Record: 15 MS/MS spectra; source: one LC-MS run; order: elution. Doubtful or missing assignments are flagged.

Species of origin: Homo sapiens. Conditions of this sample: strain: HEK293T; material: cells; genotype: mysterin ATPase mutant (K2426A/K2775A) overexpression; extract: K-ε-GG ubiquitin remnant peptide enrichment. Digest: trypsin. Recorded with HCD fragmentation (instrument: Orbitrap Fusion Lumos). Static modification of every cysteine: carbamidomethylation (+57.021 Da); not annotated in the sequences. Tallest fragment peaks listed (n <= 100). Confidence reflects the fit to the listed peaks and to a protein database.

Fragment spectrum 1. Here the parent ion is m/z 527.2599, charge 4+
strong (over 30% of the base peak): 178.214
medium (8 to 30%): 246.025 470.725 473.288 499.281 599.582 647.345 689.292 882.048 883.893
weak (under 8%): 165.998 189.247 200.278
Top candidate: SAGAK(+114.04)SSGGREDLESSGLQR, probability 0.60
Peaks accounted for:
473.29 → y4
647.35 → y6

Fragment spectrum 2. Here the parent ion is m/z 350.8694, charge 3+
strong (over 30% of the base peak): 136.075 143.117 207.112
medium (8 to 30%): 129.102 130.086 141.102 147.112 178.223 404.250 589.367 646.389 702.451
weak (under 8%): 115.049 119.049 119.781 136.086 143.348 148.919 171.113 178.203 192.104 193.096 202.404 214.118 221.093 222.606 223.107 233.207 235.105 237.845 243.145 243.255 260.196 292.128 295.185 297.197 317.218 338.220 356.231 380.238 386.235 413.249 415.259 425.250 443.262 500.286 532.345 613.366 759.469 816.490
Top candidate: AYGLK(+114.04)SGLK, probability 0.99
Peaks accounted for:
147.11 → y1
260.20 → y2
317.22 → y3
404.25 → y4
646.39 → y5
759.47 → y6
380.24 → y6(2+)
816.49 → y7
235.11 → b2
292.13 → b3
129.10 → y1-H2O
130.09 → y1-NH3
386.24 → y4-H2O
207.11 → a2
143.12 → internal-GL-CO
171.11 → internal-GL
193.10 → internal-YG-CO
221.09 → internal-YG
413.25 → internal-GLK(+114.04)
425.25 → internal-LK(+114.04)S-H2O
443.26 → internal-LK(+114.04)S
136.08 → Imm-Y

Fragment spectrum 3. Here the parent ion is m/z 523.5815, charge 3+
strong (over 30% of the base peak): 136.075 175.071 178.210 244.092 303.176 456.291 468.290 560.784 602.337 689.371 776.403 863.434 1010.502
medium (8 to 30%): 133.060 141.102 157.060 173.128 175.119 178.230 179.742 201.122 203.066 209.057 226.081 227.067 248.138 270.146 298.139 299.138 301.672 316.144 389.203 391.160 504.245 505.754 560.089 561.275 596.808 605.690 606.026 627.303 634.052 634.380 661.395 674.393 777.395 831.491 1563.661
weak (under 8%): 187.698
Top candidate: DSLDQFSSSGK(+114.04)GAR, probability 0.99
Peaks accounted for:
175.12 → y1
303.18 → y3
602.34 → y5
301.67 → y5(2+)
689.37 → y6
776.40 → y7
863.43 → y8
1010.50 → y9
505.75 → y9(2+)
627.30 → y11(2+)
203.07 → b2
560.78 → y10-H2O(2+)
561.28 → y10-NH3(2+)
298.14 → b3-H2O
175.07 → a2
173.13 → internal-SL-CO
201.12 → internal-SL
244.09 → internal-DQ
391.16 → internal-DQF
504.25 → internal-LDQF

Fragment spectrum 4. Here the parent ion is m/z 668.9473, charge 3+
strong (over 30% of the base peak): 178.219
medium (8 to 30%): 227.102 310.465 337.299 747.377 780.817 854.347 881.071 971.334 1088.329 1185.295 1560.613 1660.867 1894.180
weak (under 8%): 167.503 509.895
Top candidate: APEFPSYK(+114.04)ECCSQCK, probability 0.60
Peaks accounted for:
971.33 → y7
1560.61 → y11
780.82 → y11(2+)
854.35 → y12(2+)

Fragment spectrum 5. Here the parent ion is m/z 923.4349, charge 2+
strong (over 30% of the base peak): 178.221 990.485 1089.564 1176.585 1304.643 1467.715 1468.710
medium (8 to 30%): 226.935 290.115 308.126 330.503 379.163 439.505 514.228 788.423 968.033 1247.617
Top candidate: YSGAYGASVSDEELK(+114.04)R, probability 0.99
Peaks accounted for:
788.42 → y5
990.49 → y7
1089.56 → y8
1176.59 → y9
1247.62 → y10
1304.64 → y11
1467.72 → y12
308.13 → b3
379.16 → b4
290.12 → b3-H2O
1468.71 → y12 isotope

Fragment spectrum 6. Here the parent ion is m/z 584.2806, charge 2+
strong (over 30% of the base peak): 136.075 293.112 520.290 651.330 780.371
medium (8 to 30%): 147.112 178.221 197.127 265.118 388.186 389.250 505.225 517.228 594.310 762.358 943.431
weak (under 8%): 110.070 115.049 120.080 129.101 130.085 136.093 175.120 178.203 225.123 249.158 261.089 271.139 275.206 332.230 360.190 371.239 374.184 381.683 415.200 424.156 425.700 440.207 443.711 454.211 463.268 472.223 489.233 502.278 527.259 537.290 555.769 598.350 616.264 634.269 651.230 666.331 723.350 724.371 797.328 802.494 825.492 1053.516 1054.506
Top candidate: (-17.03)-QLYEMMK(+114.04)K, probability 0.99
Peaks accounted for:
147.11 → y1
389.25 → y2
520.29 → y3
651.33 → y4
780.37 → y5
943.43 → y6
472.22 → y6(2+)
225.12 → b2
388.19 → b3
517.23 → b4
129.10 → y1-H2O
130.09 → y1-NH3
371.24 → y2-H2O
502.28 → y3-H2O
762.36 → y5-H2O
381.68 → y5-H2O(2+)
197.13 → a2
360.19 → a3
489.23 → a4
261.09 → internal-EM
265.12 → internal-YE-CO
293.11 → internal-YE
374.18 → internal-MK(+114.04)
505.23 → internal-MMK(+114.04)
634.27 → internal-EMMK(+114.04)
136.08 → Imm-Y

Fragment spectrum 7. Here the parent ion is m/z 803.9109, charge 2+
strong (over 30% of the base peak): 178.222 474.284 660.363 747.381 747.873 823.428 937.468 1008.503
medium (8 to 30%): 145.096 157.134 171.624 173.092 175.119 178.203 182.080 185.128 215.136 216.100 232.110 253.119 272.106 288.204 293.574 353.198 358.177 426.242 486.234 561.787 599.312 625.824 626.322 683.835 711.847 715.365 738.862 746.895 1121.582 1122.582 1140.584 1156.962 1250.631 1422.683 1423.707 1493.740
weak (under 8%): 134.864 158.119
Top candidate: LAGDK(+114.04)ANYWWLR, probability 0.99
Peaks accounted for:
175.12 → y1
288.20 → y2
474.28 → y3
660.36 → y4
823.43 → y5
937.47 → y6
1008.50 → y7
1250.63 → y8
625.82 → y8(2+)
1422.68 → y10
711.85 → y10(2+)
1493.74 → y11
747.38 → y11(2+)
185.13 → b2
599.31 → b5
738.86 → y11-NH3(2+)
157.13 → a2
626.32 → y8(2+) isotope

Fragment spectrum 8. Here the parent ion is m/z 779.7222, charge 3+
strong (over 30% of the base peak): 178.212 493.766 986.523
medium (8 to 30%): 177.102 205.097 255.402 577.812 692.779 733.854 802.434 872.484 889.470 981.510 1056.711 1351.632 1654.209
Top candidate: GFGDPFSGKDPFVPSSAAK(+114.04)PSK, probability 0.55
Peaks accounted for:
802.43 → y7
889.47 → y8
986.52 → y9
493.77 → y9(2+)
205.10 → b2
1351.63 → b13
177.10 → a2

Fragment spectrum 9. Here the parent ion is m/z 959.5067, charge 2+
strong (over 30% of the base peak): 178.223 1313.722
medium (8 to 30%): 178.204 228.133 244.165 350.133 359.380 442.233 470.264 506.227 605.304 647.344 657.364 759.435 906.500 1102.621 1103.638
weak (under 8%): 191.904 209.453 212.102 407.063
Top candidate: GVAYDVPNPVFLEQK(+114.04)K, probability 0.90
Peaks accounted for:
759.44 → y5
906.50 → y6
1102.62 → y8
1313.72 → y10
657.36 → y10(2+)
228.13 → b3
506.23 → b5
605.30 → b6
212.10 → internal-PN
350.13 → internal-AYD

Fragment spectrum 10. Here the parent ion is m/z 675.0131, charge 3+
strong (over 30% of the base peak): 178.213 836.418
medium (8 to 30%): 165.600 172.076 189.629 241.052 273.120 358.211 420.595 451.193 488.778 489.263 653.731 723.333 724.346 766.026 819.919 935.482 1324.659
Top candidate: TGNLAK(+114.04)FNQVLDQFGEK, probability 0.90
Peaks accounted for:
723.33 → y6
836.42 → y7
935.48 → y8
1324.66 → y11
273.12 → b3

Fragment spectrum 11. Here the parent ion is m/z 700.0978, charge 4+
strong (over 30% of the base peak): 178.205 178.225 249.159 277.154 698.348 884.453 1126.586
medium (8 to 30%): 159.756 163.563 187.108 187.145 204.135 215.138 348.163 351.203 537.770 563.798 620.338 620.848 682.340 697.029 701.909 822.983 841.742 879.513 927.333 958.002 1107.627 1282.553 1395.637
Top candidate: IYVASVHQDLSDDDIK(+114.04)SVFEAFGK, probability 0.90
Peaks accounted for:
204.14 → y2
351.20 → y3
698.35 → y6
884.45 → y8
620.34 → y10(2+)
277.15 → b2
1126.59 → b10
563.80 → b10(2+)
187.11 → y2-NH3
249.16 → a2

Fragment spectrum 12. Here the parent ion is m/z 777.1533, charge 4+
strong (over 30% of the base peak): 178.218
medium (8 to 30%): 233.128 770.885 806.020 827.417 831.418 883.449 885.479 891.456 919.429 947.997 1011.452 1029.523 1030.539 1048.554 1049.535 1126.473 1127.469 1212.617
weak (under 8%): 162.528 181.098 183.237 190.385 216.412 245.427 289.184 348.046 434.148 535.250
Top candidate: THLYGSLLYYLQIAQRPDEPDTLEAAK, probability 0.90
Peaks accounted for:
289.18 → y3
770.89 → y14(2+)
827.42 → y15(2+)
891.46 → y16(2+)
948.00 → y17(2+)
1029.52 → y18(2+)
885.48 → b8
1048.55 → b9
1030.54 → b9-H2O

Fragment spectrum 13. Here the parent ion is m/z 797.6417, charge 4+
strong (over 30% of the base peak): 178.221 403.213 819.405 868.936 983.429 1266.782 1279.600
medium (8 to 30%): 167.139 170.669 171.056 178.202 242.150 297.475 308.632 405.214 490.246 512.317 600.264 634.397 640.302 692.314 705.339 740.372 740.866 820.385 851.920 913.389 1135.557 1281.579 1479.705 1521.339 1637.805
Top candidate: QLYPSCSFIQNLVSASLGSTSK(+114.04)NTSPMR, probability 0.90
Peaks accounted for:
403.21 → y3
490.25 → y4
705.34 → y6
1135.56 → y9
1279.60 → y11
640.30 → y11(2+)
1479.71 → y13
740.37 → y13(2+)
819.41 → y15(2+)
868.94 → y16(2+)
242.15 → b2
405.21 → b3
983.43 → b8
1637.81 → b14

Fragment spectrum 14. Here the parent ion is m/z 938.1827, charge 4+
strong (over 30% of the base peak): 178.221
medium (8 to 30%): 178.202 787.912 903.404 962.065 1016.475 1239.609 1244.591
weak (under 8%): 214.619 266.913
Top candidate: IEK(+114.04)ATDGSLQSEDWALNMEICDIINETEEGPK, probability 0.60
Peaks accounted for:
903.40 → y8
1016.48 → y9
1244.59 → b11

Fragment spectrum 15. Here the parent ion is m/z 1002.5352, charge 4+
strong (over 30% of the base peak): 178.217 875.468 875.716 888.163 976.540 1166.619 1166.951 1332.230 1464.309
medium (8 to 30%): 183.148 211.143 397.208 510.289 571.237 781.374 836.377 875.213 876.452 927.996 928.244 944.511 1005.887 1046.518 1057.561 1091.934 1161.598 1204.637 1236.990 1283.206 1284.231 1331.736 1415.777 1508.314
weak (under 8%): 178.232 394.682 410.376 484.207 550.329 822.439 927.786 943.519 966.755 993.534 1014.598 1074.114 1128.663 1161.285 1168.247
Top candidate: ADIPLPEGEASPPAPPLK(+114.04)QVLEMQEQLQKLEVELR, probability 0.90
Peaks accounted for:
1014.60 → y8
822.44 → y13(2+)
943.52 → y15(2+)
1283.21 → y20(2+)
1331.74 → y21(2+)
888.16 → y21(3+)
1415.78 → y23(2+)
1464.31 → y24(2+)
976.54 → y24(3+)
1166.62 → y30(3+)
397.21 → b4
510.29 → b5
484.21 → internal-PEGEA
571.24 → internal-PEGEAS
1166.95 → y30(3+) isotope
1332.23 → y21(2+) isotope